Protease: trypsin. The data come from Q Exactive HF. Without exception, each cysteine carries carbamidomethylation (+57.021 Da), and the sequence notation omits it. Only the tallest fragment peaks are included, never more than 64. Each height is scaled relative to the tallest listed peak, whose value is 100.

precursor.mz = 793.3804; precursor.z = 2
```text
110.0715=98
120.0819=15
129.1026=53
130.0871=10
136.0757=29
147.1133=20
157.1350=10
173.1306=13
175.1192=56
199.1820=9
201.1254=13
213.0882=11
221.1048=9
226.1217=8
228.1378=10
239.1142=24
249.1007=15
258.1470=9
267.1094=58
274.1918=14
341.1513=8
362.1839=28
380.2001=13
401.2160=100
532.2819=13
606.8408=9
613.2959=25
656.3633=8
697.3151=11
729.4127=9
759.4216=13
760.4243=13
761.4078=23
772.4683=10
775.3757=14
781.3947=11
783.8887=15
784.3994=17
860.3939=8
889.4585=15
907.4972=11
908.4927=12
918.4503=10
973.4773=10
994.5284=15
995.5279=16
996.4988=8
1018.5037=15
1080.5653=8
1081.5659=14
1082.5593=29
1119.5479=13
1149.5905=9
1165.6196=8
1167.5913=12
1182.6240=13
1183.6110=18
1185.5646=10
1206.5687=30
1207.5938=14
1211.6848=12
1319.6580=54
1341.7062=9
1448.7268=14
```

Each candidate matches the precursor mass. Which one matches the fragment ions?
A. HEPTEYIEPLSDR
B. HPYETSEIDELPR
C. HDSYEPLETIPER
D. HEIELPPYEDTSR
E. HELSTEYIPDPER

The answer is E. How many b and y ions match? 3 for A, 1 for B, 3 for C, 5 for D and 14 for E.

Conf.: very strong, 99%
Labelled peaks:
H immonium 110.0715
Y immonium 136.0757
LS-28 internal 173.1306
y1 175.1192
LS internal 201.1254
PD internal 213.0882
a2 239.1142
b2-18 249.1007
b2 267.1094
b3-18 362.1839
b3 380.2001
y3 401.2160
y5 613.2959
b6 697.3151
b7 860.3939
y7 889.4585
b8 973.4773
y8 1018.5037
y9 1119.5479
b10 1185.5646
y10 1206.5687
y11 1319.6580
y12 1448.7268